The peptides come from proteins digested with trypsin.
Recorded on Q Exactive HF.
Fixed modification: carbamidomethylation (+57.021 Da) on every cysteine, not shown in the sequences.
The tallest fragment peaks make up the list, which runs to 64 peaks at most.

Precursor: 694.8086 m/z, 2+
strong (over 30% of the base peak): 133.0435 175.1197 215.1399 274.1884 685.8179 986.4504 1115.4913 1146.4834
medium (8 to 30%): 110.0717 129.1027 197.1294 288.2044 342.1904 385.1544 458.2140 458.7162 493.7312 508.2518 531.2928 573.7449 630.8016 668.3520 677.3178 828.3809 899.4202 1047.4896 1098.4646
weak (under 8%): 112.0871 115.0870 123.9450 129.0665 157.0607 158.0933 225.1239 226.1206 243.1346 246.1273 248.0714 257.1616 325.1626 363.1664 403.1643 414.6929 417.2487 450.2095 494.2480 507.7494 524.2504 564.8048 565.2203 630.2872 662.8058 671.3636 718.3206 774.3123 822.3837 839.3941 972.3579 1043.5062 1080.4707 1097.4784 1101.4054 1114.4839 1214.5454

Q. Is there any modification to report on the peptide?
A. No, none.

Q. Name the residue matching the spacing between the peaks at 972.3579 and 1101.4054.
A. Gap of 129.0475 observed, consistent with residue mass 129.0426 for glutamate (E).

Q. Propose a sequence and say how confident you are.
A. ELCSACHNERL
ID confidence: firm

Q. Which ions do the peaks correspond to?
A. 110.0717 [H immonium], 112.0871 [R-NH3 immonium], 133.0435 [C(cam) immonium], 215.1399 [a(2)], 225.1239 [b(2)-H2O], 243.1346 [b(2)], 288.2044 [y(2)], 385.1544 [b(3)-H2O], 403.1643 [b(3)], 414.6929 [y(6) 2+], 417.2487 [y(3)], 450.2095 [y(7) 2+], 493.7312 [y(8) 2+], 531.2928 [y(4)], 573.7449 [y(9) 2+], 630.2872 [y(10) 2+], 668.3520 [y(5)], 828.3809 [y(6)], 899.4202 [y(7)], 972.3579 [b(8)], 986.4504 [y(8)], 1101.4054 [b(9)], 1146.4834 [y(9)]

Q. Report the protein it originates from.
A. Sulfhydryl oxidase 1 (QSOX1, O00391), residues 507 to 517.